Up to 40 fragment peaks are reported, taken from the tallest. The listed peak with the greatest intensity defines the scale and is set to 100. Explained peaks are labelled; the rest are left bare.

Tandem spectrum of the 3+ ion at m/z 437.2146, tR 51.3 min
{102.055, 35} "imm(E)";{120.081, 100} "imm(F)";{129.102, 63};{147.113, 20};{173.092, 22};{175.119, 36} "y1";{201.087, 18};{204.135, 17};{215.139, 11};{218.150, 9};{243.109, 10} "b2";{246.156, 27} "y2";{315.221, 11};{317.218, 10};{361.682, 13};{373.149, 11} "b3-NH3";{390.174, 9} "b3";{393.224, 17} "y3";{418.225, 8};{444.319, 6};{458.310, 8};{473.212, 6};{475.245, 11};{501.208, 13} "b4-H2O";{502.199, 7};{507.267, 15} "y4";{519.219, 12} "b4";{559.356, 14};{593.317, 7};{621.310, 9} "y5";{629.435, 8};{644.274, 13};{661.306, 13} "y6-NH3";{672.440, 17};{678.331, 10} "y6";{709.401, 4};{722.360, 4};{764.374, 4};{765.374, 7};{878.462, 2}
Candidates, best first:
1. QNFEIGNNFAR (confident)
Modified residues: none
Chemical formula: C57H84N18O18
Theoretical neutral mass: 1308.6211 Da
Precursor mass error: +0.7 ppm
Matched intensity: 50%
Protein's organism: Mus musculus
Stretches of unproven order: Q1-N2

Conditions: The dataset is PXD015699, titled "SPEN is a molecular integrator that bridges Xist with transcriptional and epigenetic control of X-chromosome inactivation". The sample analysed here came from Mus musculus. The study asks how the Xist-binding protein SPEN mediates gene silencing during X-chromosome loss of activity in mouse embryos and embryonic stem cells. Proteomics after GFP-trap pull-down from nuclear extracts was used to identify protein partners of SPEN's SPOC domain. Sample conditions: material: nuclear extract; extract: GFP-trap immunoprecipitate. Digestion of the proteins employed trypsin. The mass spectrometer used was Q Exactive HF-X, with HCD as the fragmentation method.